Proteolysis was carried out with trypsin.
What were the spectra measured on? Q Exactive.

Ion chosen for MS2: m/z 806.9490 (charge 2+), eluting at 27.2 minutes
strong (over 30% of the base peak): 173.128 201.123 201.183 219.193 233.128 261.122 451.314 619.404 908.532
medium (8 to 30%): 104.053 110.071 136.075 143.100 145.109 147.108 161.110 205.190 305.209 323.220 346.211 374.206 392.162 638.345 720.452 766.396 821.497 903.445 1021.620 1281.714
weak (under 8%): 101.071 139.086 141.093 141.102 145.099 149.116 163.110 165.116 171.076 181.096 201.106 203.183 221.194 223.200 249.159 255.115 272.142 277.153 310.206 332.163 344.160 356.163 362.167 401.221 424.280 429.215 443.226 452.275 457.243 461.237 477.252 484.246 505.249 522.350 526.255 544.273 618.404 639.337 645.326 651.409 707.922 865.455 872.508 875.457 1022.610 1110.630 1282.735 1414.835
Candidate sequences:
1) TVMPYISTTPAK[iTRAQ8plex]	near certain, 99%
Chemical formula: C66[13C]7H121N16[15N]O21S
Share of listed intensity explained: 65%
Fragment annotation: 451.314: y1, 522.350: y2, 619.404: y3, 720.452: y4, 821.497: y5, 908.532: y6, 1021.620: y7, 1281.714: y9, 201.123: b2, 332.163: b3, 429.215: b4, 173.128: a2, 401.221: a4, 233.128: PY-CO internal, 249.159: YI-CO internal, 261.122: PY internal, 277.153: YI internal, 374.206: PYI internal, 392.162: MPY internal, 461.237: PYIS internal, 505.249: MPYI internal, 104.053: imm(M), 136.075: imm(Y), 305.209: intact tag